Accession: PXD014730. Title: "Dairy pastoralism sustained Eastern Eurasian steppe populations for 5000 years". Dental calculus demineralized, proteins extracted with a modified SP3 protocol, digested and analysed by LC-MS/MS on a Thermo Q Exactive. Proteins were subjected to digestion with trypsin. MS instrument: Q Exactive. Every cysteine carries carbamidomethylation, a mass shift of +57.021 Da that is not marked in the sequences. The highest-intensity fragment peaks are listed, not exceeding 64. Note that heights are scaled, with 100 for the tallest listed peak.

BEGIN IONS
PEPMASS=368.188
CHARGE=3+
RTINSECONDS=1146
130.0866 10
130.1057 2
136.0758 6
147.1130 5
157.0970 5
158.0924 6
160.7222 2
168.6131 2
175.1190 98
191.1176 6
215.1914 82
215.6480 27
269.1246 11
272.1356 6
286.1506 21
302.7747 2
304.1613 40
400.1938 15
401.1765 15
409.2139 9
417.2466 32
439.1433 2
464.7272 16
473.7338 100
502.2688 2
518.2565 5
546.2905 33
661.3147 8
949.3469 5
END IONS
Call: GVQ[Deamidated]RDEIER, probability 0.99
Mods: deamidation on Q3
Monoisotopic mass: 1101.5415 Da
Matched intensity: 68%
Bond coverage: 7 of 8
Measured neutral mass: 1101.542 Da
Assignments: 157.0970 b2, 158.0924 y1-17, 175.1190 y1, 272.1356 int(RD), 286.1506 y2-18, 304.1613 y2, 401.1765 int(Q[Deamidated]RD), 409.2139 y6^2+, 417.2466 y3, 464.7272 b8^2+, 473.7338 y7^2+, 546.2905 y4, 661.3147 y5